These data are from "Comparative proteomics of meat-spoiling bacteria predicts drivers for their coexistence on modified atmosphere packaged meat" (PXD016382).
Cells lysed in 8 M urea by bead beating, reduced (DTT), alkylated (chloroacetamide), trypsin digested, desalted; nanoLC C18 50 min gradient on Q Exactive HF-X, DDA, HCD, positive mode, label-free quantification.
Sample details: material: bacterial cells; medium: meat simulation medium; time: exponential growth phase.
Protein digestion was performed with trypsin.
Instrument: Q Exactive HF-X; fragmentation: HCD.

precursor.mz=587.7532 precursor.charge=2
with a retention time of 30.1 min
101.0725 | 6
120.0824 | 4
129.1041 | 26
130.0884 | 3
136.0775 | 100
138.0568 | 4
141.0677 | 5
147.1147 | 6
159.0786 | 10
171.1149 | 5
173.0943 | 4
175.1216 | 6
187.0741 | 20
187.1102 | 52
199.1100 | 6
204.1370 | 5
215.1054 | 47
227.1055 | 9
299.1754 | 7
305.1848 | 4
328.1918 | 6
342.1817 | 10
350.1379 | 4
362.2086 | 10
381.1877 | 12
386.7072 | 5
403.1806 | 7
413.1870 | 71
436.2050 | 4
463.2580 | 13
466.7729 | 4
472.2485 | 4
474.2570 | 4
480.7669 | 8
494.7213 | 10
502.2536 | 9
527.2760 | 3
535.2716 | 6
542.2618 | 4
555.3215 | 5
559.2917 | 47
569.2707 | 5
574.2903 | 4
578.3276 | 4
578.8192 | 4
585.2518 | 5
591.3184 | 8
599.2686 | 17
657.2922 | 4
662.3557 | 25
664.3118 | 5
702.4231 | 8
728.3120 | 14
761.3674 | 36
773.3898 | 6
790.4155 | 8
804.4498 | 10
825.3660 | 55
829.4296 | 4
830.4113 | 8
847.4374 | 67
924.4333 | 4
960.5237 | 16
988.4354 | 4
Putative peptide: GEYPEYM(ox)NR [very high]
Modifications: oxidation on M7 | Elemental formula: C50H71N13O18S | Monoisotopic mass: 1173.4761 Da | Precursor error: +13.4 ppm | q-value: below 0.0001 | Measured neutral mass: 1173.492 Da | Order not shown by the fragments: G1-E2, M7-N8
Fragment matches:
101.0725 | 6 <unassigned>
120.0824 | 4 <unassigned>
129.1041 | 26 <unassigned>
130.0884 | 3 <unassigned>
136.0775 | 100 <immonium Y>
138.0568 | 4 <unassigned>
141.0677 | 5 <unassigned>
147.1147 | 6 <unassigned>
159.0786 | 10 <a2>
171.1149 | 5 <unassigned>
173.0943 | 4 <unassigned>
175.1216 | 6 <y1>
187.0741 | 20 <b2>
187.1102 | 52 <unassigned>
199.1100 | 6 <unassigned>
204.1370 | 5 <unassigned>
215.1054 | 47 <unassigned>
227.1055 | 9 <unassigned>
299.1754 | 7 <unassigned>
305.1848 | 4 <unassigned>
328.1918 | 6 <unassigned>
342.1817 | 10 <unassigned>
350.1379 | 4 <b3>
362.2086 | 10 <unassigned>
381.1877 | 12 <y6-CH4SO++>
386.7072 | 5 <unassigned>
403.1806 | 7 <unassigned>
413.1870 | 71 <y6++>
436.2050 | 4 <y3>
463.2580 | 13 <unassigned>
466.7729 | 4 <unassigned>
472.2485 | 4 <unassigned>
474.2570 | 4 <unassigned>
480.7669 | 8 <unassigned>
494.7213 | 10 <y7++>
502.2536 | 9 <unassigned>
527.2760 | 3 <unassigned>
535.2716 | 6 <y4-CH4SO>
542.2618 | 4 <unassigned>
555.3215 | 5 <unassigned>
559.2917 | 47 <unassigned>
569.2707 | 5 <unassigned>
574.2903 | 4 <unassigned>
578.3276 | 4 <unassigned>
578.8192 | 4 <unassigned>
585.2518 | 5 <unassigned>
591.3184 | 8 <unassigned>
599.2686 | 17 <y4>
657.2922 | 4 <unassigned>
662.3557 | 25 <unassigned>
664.3118 | 5 <y5-CH4SO>
702.4231 | 8 <unassigned>
728.3120 | 14 <y5>
761.3674 | 36 <y6-CH4SO>
773.3898 | 6 <unassigned>
790.4155 | 8 <unassigned>
804.4498 | 10 <unassigned>
825.3660 | 55 <y6>
829.4296 | 4 <unassigned>
830.4113 | 8 <unassigned>
847.4374 | 67 <unassigned>
924.4333 | 4 <y7-CH4SO>
960.5237 | 16 <unassigned>
988.4354 | 4 <y7>